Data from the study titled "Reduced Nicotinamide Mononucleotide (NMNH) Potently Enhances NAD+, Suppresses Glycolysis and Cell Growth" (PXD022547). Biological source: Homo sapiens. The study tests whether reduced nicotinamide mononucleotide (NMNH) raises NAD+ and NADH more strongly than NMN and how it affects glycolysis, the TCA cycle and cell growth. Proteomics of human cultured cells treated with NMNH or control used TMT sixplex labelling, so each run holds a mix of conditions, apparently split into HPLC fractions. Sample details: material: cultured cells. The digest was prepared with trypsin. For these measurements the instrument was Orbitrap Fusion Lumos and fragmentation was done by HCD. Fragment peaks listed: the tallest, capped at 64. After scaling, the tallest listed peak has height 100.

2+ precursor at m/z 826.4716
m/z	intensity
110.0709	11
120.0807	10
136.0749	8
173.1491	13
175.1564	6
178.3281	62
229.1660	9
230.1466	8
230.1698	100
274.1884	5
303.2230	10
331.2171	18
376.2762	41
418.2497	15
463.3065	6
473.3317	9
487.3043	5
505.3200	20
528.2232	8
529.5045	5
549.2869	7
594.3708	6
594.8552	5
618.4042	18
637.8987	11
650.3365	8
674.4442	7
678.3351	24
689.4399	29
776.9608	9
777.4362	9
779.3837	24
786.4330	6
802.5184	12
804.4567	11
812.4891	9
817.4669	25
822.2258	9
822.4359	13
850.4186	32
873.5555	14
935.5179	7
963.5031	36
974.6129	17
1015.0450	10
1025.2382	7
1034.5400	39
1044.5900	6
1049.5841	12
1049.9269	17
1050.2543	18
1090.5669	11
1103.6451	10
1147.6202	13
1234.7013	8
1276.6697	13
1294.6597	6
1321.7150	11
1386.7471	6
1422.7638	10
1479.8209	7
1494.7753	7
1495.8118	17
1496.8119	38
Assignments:
mz,ion
230.1698,tag ion
303.2230,a1
331.2171,b1
376.2762,y1
418.2497,b2
487.3043,y2-H2O
505.3200,y2
549.2869,b3
618.4042,y3
650.3365,a4
678.3351,b4
689.4399,y4
779.3837,b5
802.5184,y5
817.4669,p-H2O 2+
850.4186,b6
873.5555,y6
963.5031,b7
974.6129,y7
1034.5400,b8
1103.6451,y8
1147.6202,b9
1234.7013,y9
1276.6697,b10
1321.7150,y10
Proposed peptide: (tmt)-TSMETALALEK(tmt)
Reliability: 99%
Close rivals: none
Theoretical neutral mass: 1650.9268 Da
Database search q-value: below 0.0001
Precursor neutral mass: 1650.929 Da